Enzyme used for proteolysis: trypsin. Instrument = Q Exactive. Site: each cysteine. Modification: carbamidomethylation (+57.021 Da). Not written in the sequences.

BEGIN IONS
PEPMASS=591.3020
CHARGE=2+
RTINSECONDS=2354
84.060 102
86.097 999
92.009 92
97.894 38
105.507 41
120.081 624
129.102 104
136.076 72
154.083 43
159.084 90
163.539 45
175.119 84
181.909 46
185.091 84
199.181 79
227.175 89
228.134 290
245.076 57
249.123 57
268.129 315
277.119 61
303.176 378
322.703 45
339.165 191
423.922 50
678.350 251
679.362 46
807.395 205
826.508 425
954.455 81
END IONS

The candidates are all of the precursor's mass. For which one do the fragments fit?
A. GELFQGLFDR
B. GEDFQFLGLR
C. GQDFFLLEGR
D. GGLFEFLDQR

Chosen: D (GGLFEFLDQR). For the b and y ions, the match counts are 1 for A, 1 for B, 1 for C and 6 for D.

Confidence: confident
Assigned peaks: 175.119 y1, 303.176 y2, 678.350 y5, 807.395 y6, 954.455 y7, 228.134 b3, 249.123 int FE-CO, 277.119 int FE, 86.097 Imm-L/I, 120.081 Imm-F